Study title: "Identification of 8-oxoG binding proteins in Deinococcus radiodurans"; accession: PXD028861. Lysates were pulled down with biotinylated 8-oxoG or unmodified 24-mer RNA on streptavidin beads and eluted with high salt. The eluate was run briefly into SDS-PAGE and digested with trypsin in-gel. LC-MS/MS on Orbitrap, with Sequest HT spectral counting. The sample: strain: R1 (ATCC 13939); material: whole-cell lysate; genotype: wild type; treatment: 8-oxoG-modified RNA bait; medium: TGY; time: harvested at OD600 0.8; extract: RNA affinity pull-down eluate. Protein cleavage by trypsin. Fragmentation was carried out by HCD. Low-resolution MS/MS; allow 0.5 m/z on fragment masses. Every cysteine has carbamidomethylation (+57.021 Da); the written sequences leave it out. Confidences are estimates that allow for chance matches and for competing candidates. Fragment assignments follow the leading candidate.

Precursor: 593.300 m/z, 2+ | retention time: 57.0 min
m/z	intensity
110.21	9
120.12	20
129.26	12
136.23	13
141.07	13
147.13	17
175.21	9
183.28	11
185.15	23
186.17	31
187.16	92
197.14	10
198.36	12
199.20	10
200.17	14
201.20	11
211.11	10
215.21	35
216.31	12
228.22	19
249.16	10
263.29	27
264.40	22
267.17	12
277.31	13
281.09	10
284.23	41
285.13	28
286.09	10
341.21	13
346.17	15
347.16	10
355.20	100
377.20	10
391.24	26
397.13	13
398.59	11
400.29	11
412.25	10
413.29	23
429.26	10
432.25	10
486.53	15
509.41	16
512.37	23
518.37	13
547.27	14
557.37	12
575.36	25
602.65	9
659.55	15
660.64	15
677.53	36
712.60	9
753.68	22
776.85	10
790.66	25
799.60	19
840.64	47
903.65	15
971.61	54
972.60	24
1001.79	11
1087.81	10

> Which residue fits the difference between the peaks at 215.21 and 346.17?
Peak-to-peak difference 130.96; matches methionine (M), residue mass 131.04.

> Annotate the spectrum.
Imm-H = 110.21, y1-H2O = 129.26, y1 = 147.13, a2 = 187.16, b2-H2O = 197.14, b2 = 215.21, y2 = 284.23, b3 = 346.17, y3 = 413.29, y8^2 = 486.53, y4 = 512.37, y7 = 840.64, y8 = 971.61, y8+i = 972.60

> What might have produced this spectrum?
DVMSQIVEHK
How sure: confident

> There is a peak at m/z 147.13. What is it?
m/z 147.13 represents y1, namely the last residue (K), charge 1+.

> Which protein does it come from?
Fructose-bisphosphate aldolase (DR_1589, Q9RU07), residues 286 to 295.